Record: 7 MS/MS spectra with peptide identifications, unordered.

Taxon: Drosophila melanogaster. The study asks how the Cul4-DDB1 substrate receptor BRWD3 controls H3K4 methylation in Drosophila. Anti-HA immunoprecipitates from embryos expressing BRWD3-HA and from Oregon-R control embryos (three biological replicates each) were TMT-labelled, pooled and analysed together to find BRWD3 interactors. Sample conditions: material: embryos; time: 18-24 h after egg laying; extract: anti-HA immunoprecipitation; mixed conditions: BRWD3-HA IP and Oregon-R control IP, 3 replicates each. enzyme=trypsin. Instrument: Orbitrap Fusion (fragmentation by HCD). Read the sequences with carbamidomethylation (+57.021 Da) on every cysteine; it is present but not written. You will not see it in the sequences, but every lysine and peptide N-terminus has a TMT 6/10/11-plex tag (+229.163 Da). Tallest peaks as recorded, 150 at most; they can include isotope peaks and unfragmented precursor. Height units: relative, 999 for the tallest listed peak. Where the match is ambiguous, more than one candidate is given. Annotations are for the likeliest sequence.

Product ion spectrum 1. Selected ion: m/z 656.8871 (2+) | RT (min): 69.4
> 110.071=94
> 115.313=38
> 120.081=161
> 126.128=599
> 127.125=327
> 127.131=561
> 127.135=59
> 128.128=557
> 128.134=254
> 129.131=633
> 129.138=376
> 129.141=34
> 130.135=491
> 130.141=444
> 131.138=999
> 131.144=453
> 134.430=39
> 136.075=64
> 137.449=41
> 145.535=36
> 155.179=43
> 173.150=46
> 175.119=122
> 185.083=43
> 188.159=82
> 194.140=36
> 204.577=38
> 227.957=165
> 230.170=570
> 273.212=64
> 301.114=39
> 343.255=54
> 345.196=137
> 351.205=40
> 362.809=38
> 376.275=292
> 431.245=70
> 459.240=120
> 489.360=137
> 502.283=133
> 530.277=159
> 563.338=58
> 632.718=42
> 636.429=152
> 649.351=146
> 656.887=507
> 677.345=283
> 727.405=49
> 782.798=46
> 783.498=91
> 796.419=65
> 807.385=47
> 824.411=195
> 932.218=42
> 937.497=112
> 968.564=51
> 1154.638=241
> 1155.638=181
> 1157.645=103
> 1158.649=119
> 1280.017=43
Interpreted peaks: 131.14 tag reporter, 129.13 tag reporter, 126.13 tag reporter, 230.17 whole tag, 127.13 tag reporter, 128.13 tag reporter, 656.89 prec++, 130.14 tag reporter, 131.14 tag reporter, 130.14 tag reporter, 129.14 tag reporter, 127.13 tag reporter, 376.28 y1+, 677.35 b4+, 128.13 tag reporter, 824.41 b5+, 120.08 immonium F, 530.28 b3+, 636.43 y3+, 649.35 a4+, 345.20 b1+, 489.36 y2+, 502.28 a3+, 459.24 b2+, 937.50 b6+, 783.50 y4+, 431.25 a2+, 796.42 a5+, 127.14 tag reporter, 807.39 b5-NH3+, 129.14 tag reporter
Peptide: DNAFFIK
Certainty: secure, 99%
Modifications: only the fixed ones
Calculated mass: 1311.7593 Da
Mass error: +0.3 ppm
Species: Drosophila melanogaster

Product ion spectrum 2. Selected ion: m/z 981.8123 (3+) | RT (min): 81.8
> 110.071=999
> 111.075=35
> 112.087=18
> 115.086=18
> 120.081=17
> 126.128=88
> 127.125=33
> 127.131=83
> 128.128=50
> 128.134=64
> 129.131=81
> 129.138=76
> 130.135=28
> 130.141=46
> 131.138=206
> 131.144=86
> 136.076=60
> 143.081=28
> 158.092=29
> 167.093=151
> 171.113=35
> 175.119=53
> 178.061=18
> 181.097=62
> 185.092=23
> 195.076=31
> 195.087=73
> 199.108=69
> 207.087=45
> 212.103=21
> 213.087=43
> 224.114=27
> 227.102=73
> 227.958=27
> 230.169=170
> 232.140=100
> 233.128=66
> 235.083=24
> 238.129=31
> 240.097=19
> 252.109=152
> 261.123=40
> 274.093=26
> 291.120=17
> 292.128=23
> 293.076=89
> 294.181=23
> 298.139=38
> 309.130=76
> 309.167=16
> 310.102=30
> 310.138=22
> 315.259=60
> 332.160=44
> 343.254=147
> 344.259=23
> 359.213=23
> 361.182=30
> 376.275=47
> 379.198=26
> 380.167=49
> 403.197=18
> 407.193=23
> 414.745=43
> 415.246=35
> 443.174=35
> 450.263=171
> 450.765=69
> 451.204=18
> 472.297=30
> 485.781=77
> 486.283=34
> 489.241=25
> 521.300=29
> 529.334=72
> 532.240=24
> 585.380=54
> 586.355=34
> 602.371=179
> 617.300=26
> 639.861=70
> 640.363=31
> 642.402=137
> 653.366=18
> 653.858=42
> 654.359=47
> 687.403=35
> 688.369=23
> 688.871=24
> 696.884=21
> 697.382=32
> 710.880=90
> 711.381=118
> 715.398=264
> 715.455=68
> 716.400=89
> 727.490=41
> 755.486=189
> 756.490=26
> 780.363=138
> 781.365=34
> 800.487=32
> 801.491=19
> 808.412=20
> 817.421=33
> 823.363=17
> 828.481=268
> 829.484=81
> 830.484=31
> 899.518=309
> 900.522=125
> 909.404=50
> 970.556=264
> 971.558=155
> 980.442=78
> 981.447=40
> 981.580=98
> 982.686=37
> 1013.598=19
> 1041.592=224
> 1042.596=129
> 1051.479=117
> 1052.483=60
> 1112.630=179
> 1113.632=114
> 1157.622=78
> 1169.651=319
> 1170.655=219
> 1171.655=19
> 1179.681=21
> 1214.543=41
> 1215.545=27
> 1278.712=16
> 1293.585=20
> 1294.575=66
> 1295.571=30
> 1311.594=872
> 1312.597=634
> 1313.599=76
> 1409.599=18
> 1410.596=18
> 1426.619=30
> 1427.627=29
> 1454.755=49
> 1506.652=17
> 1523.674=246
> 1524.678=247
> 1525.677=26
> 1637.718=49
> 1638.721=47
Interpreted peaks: 110.07 immonium H, 1311.59 y11+, 1312.60 y11+ 13C, 1169.65 b10+, 899.52 b6+, 828.48 b5+, 715.40 b4+, 970.56 b7+, 1524.68 y13+ 13C, 1523.67 y13+, 1041.59 b8+, 1170.66 b10+ 13C, 131.14 tag reporter, 1112.63 b9+, 230.17 whole tag, 971.56 b7+ 13C, 252.11 internal HN, 167.09 internal GH-CO, 343.25 b1+, 780.36 y6+, 1042.60 b8+ 13C, 900.52 b6+ 13C, 711.38 b12++ 13C, 1051.48 y9+, 1113.63 b9+ 13C, 232.14 y2+, 710.88 b12++, 716.40 b4+ 13C, 126.13 tag reporter, 131.14 tag reporter, 127.13 tag reporter, 129.13 tag reporter, 829.48 b5+ 13C, 1313.60 y11+ 13C2, 129.14 tag reporter, 309.13 internal GHN, 195.09 internal GH, 529.33 b2+, 233.13 internal PY-CO, 1294.58 y11-NH3+, 128.13 tag reporter, 181.10 y3++, 1052.48 y9+ 13C, 136.08 immonium Y, 315.26 a1+, 175.12 y1+, 128.13 tag reporter, 909.40 y7+, 1637.72 y14+, 380.17 internal AGHN, 654.36 b11++ 13C, 1638.72 y14+ 13C, 130.14 tag reporter, 332.16 internal PYA, 213.09 internal PD, 653.86 b11++, 1214.54 y10+, 261.12 internal PY, 111.08 immonium H 13C, 687.40 a4+, 781.37 y6+ 13C, 586.36 b3+, 127.13 tag reporter, 697.38 b4-H2O+, 800.49 a5+, 830.48 b5+ 13C2, 361.18 y3+, 1426.62 y12+, 1295.57 y11-NH3+ 13C, 158.09 y1-NH3+, 1427.63 y12+ 13C, 130.14 tag reporter, 143.08 internal AA, 224.11 internal HN-CO, 1215.55 y10+ 13C, 617.30 y5+, 1525.68 y13+ 13C2, 489.24 y4+, 532.24 internal PYAAE, 292.13 internal YQ, 344.26 b1+ 13C, 185.09 internal PD-CO, 310.14 internal PDP, 212.10 internal NP, 808.41 b14-NH3++, 1293.59 y11-H2O+, 1013.60 a8+, 801.49 a5+ 13C, 1171.66 b10+ 13C2, 115.09 internal AA-CO, 1409.60 y12-NH3+, 112.09 immonium R-NH3, 1410.60 y12-NH3+ 13C, 403.20 internal PYAA, 1506.65 y13-NH3+
Peptide: LWGELAAAAGHNPDPYAAEYQQEGR
Certainty: secure, 99%
Modifications: only the fixed ones
Calculated mass: 2942.4150 Da
Mass error: +0.0 ppm
Species: Drosophila melanogaster

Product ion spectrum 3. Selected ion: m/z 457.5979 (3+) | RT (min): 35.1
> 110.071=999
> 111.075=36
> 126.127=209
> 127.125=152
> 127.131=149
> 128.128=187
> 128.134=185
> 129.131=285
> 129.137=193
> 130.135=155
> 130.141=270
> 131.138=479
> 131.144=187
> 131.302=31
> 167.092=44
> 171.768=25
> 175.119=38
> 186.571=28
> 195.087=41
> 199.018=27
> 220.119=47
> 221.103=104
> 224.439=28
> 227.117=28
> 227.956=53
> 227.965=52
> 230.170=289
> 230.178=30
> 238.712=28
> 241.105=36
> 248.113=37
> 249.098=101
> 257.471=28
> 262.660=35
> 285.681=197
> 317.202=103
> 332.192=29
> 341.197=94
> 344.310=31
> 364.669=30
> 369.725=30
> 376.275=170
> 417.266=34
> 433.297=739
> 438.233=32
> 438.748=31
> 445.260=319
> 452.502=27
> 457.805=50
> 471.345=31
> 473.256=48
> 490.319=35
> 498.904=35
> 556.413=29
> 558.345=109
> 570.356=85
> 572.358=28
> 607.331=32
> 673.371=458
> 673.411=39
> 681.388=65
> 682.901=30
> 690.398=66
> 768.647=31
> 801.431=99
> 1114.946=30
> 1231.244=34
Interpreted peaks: 110.07 immonium H, 433.30 y2+, 131.14 tag reporter, 673.37 b4+, 445.26 b2+, 230.17 whole tag, 129.13 tag reporter, 130.14 tag reporter, 126.13 tag reporter, 285.68 y3++, 129.14 tag reporter, 131.14 tag reporter, 128.13 tag reporter, 128.13 tag reporter, 376.28 y1+, 130.14 tag reporter, 127.13 tag reporter, 127.13 tag reporter, 558.35 b3+, 317.20 b1+, 801.43 b5+, 341.20 y4-NH3++, 570.36 y3+, 681.39 y4-NH3+, 167.09 internal HG-CO, 195.09 internal HG, 111.08 immonium H 13C, 417.27 a2+
Peptide: SQLDQHGK
Certainty: secure, 99%
Modifications: only the fixed ones
Calculated mass: 1369.7720 Da
Mass error: -0.1 ppm
Species: Drosophila melanogaster

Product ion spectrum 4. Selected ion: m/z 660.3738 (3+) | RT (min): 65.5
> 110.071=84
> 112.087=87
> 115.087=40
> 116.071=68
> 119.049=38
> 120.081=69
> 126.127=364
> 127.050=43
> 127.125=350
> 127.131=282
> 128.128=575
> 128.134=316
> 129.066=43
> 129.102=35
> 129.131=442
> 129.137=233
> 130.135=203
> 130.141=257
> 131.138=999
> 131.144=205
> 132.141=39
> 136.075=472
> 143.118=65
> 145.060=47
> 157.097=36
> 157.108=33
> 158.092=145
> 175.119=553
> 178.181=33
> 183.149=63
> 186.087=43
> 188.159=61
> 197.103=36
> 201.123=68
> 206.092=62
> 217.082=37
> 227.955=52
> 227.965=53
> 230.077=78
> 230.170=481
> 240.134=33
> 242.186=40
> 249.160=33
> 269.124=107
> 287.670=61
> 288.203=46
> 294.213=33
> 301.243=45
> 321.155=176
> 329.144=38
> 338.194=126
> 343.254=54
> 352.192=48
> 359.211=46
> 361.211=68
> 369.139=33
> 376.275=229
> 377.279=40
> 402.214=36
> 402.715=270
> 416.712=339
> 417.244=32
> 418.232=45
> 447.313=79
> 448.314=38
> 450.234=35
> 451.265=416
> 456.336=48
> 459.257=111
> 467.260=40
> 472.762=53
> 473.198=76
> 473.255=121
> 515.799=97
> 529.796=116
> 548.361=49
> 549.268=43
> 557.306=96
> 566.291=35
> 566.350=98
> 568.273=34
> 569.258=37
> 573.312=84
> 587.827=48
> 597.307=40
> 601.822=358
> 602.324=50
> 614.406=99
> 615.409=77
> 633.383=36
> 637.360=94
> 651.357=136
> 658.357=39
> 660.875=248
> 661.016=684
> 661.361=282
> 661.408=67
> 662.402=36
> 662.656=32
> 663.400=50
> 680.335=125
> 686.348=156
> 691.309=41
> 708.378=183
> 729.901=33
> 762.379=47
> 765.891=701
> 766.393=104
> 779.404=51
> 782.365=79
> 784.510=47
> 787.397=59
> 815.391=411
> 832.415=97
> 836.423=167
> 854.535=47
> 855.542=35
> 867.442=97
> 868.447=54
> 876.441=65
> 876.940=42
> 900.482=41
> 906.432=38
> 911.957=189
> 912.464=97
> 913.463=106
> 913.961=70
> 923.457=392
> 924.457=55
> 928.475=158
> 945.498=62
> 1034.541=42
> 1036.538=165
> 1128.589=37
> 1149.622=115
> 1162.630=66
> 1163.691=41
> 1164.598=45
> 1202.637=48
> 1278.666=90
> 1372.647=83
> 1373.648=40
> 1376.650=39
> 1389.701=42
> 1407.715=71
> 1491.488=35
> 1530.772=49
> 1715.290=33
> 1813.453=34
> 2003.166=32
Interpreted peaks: 131.14 tag reporter, 128.13 tag reporter, 230.17 whole tag, 129.13 tag reporter, 126.13 tag reporter, 127.13 tag reporter, 128.13 tag reporter, 127.13 tag reporter, 130.14 tag reporter, 129.14 tag reporter, 376.28 y1+, 131.14 tag reporter, 130.14 tag reporter, 614.41 b4+, 447.31 y2+, 615.41 b4+ 13C, 343.25 b1+, 548.36 y3+, 456.34 b2+, 784.51 b6+, 762.38 y13++, 377.28 y1+ 13C, 132.14 tag reporter 13C, 448.31 y2+ 13C, 662.40 y4+
Peptide: LLGTIGSESETNTAK
Certainty: probable, 90%
Modifications: only the fixed ones
Calculated mass: 1978.0988 Da
Mass error: +0.4 ppm
Species: Drosophila melanogaster

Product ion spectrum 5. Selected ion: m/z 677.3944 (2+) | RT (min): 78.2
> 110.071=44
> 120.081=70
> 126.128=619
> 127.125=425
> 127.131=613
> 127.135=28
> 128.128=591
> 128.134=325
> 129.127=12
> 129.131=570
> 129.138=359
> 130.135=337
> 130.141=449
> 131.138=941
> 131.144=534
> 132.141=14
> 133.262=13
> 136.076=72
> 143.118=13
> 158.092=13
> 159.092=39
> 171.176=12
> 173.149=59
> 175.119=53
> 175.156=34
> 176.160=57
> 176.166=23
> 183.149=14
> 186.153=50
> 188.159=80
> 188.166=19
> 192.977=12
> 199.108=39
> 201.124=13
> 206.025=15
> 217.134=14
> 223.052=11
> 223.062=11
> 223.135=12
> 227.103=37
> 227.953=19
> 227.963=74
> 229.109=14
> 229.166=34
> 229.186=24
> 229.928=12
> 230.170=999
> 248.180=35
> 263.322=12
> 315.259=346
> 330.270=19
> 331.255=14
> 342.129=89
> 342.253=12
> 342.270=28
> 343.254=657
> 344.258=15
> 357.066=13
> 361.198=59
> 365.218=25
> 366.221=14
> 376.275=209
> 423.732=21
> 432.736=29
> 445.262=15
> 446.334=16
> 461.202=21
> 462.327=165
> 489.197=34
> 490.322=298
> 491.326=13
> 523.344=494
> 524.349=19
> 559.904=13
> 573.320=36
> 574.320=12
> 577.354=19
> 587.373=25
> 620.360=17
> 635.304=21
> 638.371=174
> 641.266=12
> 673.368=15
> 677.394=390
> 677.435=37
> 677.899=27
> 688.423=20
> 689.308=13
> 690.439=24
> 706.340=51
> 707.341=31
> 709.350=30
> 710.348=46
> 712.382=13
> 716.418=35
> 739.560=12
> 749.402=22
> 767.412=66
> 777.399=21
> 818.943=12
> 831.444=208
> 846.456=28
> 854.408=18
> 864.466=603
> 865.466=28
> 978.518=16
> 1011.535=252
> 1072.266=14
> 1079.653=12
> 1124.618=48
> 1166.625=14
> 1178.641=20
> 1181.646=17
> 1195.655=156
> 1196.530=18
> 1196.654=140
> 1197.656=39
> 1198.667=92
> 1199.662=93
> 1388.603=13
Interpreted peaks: 230.17 whole tag, 131.14 tag reporter, 343.25 b1+, 126.13 tag reporter, 127.13 tag reporter, 864.47 y5+, 128.13 tag reporter, 129.13 tag reporter, 131.14 tag reporter, 523.34 y2+, 130.14 tag reporter, 127.13 tag reporter, 677.39 prec++, 129.14 tag reporter, 315.26 a1+, 130.14 tag reporter, 128.13 tag reporter, 490.32 b2+, 1011.54 y6+, 376.28 y1+, 831.44 b5+, 638.37 y3+, 462.33 a2+, 342.13 internal PED, 120.08 immonium F, 767.41 y4+, 199.11 internal PE-CO, 227.10 internal PE, 716.42 b4+, 489.20 internal FPED, 432.74 y5++, 846.46 y5-H2O+, 127.14 tag reporter, 865.47 y5+ 13C, 677.90 prec++ 13C, 587.37 b3+, 749.40 y4-H2O+, 423.73 y5-H2O++, 688.42 a4+, 524.35 y2+ 13C, 620.36 y3-H2O+, 978.52 b6+, 344.26 b1+ 13C, 132.14 tag reporter 13C, 491.33 b2+ 13C, 129.13 tag reporter
Peptide: LFPEDFK
Certainty: secure, 99%
Modifications: only the fixed ones
Calculated mass: 1352.7746 Da
Mass error: -0.2 ppm
Species: Drosophila melanogaster

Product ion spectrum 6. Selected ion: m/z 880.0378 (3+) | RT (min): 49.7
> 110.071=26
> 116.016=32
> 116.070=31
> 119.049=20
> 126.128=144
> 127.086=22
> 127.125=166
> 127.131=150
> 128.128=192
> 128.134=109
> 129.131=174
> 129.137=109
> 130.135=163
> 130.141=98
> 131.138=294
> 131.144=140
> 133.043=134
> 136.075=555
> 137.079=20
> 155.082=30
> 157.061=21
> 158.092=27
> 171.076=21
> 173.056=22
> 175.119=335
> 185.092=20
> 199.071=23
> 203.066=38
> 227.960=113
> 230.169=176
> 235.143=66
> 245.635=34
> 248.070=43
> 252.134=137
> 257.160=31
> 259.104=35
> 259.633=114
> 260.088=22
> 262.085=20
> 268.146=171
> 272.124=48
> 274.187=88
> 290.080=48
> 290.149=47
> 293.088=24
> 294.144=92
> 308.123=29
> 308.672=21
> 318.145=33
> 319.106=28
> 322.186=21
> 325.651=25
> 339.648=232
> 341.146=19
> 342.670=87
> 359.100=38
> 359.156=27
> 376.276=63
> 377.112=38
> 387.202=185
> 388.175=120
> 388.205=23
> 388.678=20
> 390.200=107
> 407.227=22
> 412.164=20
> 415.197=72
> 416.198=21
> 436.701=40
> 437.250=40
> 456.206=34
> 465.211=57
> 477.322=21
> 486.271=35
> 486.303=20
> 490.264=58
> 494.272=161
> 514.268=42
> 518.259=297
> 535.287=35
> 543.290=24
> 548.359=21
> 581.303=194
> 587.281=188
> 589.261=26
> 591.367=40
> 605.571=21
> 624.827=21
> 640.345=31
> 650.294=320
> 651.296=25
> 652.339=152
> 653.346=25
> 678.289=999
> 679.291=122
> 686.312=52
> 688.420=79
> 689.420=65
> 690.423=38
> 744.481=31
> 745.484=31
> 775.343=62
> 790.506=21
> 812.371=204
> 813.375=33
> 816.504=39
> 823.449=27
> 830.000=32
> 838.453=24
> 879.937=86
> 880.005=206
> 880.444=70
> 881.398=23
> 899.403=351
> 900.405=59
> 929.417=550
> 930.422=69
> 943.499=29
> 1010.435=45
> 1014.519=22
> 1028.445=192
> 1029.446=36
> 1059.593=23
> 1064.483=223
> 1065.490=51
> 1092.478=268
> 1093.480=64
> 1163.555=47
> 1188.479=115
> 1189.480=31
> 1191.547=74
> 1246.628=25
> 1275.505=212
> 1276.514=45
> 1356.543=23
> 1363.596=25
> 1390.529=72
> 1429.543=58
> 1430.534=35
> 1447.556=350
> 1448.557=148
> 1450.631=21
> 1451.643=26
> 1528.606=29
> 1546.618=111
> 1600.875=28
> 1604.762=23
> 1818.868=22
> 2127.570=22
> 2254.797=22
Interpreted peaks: 678.29 b3+, 136.08 immonium Y, 929.42 b6+, 899.40 y8+, 1447.56 y13+, 175.12 y1+, 650.29 a3+, 518.26 b2+, 131.14 tag reporter, 1092.48 b7+, 1064.48 a7+, 1275.51 y11+, 812.37 y7+, 581.30 y5+, 1028.45 y9+, 128.13 tag reporter, 230.17 whole tag, 129.13 tag reporter, 127.13 tag reporter, 130.14 tag reporter, 494.27 y4+, 652.34 y6+, 127.13 tag reporter, 1448.56 y13+ 13C, 126.13 tag reporter, 131.14 tag reporter, 252.13 internal PPG, 133.04 immonium C(cam), 679.29 b3+ 13C, 1188.48 y10+, 1546.62 y14+, 129.14 tag reporter, 128.13 tag reporter, 390.20 b1+, 130.14 tag reporter, 274.19 y2+, 1191.55 b8+, 415.20 internal PPGY, 1390.53 y12+, 930.42 b6+ 13C, 1093.48 b7+ 13C, 775.34 b4+, 900.41 y8+ 13C, 1429.54 y13-H2O+, 490.26 a2+, 1065.49 a7+ 13C, 290.08 internal CE, 272.12 internal VGD, 1163.56 a8+, 1010.44 y9-H2O+, 1276.51 y11+ 13C, 248.07 internal SC, 514.27 internal PPGYV, 437.25 y3+, 377.11 internal SCE, 203.07 internal DS, 359.10 internal SCE-H2O, 1029.45 y9+ 13C, 813.38 y7+ 13C, 318.15 internal PGY, 1189.48 y10+ 13C, 257.16 y2-NH3+, 155.08 internal PG, 1528.61 y14-H2O+, 308.12 internal SGY, 319.11 internal SCA, 359.16 internal VGDS, 158.09 y1-NH3+, 589.26 internal PGYVGD, 1451.64 b11+ 13C, 1363.60 b10+, 651.30 a3+ 13C, 653.35 y6+ 13C, 260.09 internal GDS, 127.09 internal PG-CO, 173.06 internal GD, 1450.63 b11+, 416.20 internal PPGY 13C, 412.16 internal CPPG, 262.09 internal CE-CO, 137.08 immonium Y 13C
Peptide: CQCPPGYVGDSCESCASGYVR
Certainty: secure, 99%
Modifications: only the fixed ones
Calculated mass: 2637.0919 Da
Mass error: -0.1 ppm
Species: Drosophila melanogaster

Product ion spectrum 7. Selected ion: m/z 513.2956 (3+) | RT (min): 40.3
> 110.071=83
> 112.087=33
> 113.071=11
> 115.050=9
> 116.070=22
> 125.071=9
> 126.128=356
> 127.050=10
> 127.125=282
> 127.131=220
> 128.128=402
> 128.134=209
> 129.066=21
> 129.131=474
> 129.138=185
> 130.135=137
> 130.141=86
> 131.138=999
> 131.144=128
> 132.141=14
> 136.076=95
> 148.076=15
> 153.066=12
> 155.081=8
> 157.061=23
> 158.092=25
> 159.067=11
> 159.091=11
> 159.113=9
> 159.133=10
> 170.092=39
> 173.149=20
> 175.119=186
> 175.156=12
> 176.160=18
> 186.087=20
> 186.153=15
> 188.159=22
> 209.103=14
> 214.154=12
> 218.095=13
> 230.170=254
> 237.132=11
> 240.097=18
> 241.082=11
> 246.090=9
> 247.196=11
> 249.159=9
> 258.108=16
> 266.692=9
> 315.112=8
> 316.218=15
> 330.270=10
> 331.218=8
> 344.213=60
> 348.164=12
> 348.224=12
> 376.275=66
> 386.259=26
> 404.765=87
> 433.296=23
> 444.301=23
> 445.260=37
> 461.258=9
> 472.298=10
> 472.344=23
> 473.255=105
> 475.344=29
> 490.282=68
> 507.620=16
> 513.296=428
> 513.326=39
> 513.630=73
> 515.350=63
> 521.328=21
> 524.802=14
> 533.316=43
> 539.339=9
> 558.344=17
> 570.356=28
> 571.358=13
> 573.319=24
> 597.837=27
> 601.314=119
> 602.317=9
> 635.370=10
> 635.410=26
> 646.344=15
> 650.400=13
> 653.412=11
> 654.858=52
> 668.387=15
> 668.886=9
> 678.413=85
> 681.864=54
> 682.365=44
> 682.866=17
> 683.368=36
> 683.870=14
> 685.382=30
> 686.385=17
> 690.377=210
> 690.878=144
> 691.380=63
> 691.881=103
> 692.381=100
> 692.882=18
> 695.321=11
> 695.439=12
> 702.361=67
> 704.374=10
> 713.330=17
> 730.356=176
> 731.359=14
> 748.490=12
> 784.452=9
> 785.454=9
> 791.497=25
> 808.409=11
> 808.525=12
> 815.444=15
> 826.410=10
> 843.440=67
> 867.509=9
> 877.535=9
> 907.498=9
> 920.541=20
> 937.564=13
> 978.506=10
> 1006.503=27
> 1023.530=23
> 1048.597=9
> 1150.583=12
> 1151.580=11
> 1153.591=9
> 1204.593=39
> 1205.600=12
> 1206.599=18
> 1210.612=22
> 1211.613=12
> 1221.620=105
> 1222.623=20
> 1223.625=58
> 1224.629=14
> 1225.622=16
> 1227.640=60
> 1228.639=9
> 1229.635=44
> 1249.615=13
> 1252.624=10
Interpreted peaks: 131.14 tag reporter, 129.13 tag reporter, 513.30 prec+++, 128.13 tag reporter, 126.13 tag reporter, 127.13 tag reporter, 230.17 whole tag, 127.13 tag reporter, 128.13 tag reporter, 175.12 y1+, 129.14 tag reporter, 730.36 b4+, 130.14 tag reporter, 131.14 tag reporter, 601.31 b3+, 473.26 b2+, 136.08 immonium Y, 404.77 y4++, 130.14 tag reporter, 678.41 y3-NH3+, 513.63 prec+++ 13C, 702.36 a4+, 843.44 b5+, 515.35 y2-NH3+, 344.21 b1+, 533.32 y6++, 445.26 a2+, 112.09 immonium R-NH3, 597.84 y7++, 1006.50 b6+, 791.50 y4-NH3+, 158.09 y1-NH3+, 573.32 a3+, 920.54 y5-NH3+, 713.33 b4-NH3+, 507.62 prec-NH3+++, 815.44 a5+, 316.22 a1+, 731.36 b4+ 13C, 132.14 tag reporter 13C, 524.80 y6-NH3++, 937.56 y5+, 348.22 y3++, 695.44 y3+, 808.53 y4+, 826.41 b5-NH3+, 978.51 a6+, 602.32 b3+ 13C, 1048.60 y6-NH3+, 266.69 y2++
Peptide: NEQELYKR
Certainty: secure, 99%
Modifications: only the fixed ones
Calculated mass: 1536.8666 Da
Mass error: -1.0 ppm
Species: Drosophila melanogaster